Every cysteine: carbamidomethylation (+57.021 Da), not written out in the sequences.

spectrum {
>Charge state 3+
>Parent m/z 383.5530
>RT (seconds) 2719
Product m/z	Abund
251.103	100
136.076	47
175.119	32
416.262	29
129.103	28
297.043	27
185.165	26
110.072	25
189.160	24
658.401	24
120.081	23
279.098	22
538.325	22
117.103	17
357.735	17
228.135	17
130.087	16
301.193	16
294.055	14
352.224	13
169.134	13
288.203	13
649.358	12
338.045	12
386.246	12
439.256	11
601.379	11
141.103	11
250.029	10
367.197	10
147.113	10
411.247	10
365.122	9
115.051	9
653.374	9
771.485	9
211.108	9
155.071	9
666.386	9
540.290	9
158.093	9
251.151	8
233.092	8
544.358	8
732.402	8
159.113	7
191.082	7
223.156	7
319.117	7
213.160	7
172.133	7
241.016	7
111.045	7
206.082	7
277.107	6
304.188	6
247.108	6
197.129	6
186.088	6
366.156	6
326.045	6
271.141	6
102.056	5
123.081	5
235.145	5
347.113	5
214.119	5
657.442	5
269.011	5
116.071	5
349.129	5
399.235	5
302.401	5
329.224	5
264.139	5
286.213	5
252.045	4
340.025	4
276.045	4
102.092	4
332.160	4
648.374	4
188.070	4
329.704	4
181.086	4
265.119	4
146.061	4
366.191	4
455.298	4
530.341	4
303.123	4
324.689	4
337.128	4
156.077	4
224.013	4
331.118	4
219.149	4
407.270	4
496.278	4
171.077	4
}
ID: DYVLK[GG]QIR, probability 99%
Calculated monoisotopic mass: 1147.6350 Da
Error: +1.9 ppm
Matched intensity: 30%
Backbone bonds with an ion: 6 of 7
Measured neutral mass: 1147.637 Da
Order taken from the database: D1-Y2
Fragment matches:
  136.08 imm(Y)
  158.09 y_1-NH3
  175.12 y_1
  251.10 a_2
  279.10 b_2
  288.20 y_2
  329.70 y_4++
  367.20 b_5++
  386.25 y_5++
  399.24 y_3-NH3
  416.26 y_3
  455.30 internal VLK[GG]
  658.40 y_4
  771.49 y_5

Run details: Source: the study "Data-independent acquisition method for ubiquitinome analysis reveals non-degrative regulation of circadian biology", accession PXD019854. Sample species: Homo sapiens. The peptides come from proteins digested with trypsin. The mass spectrometer used was Q Exactive, with HCD as the fragmentation method.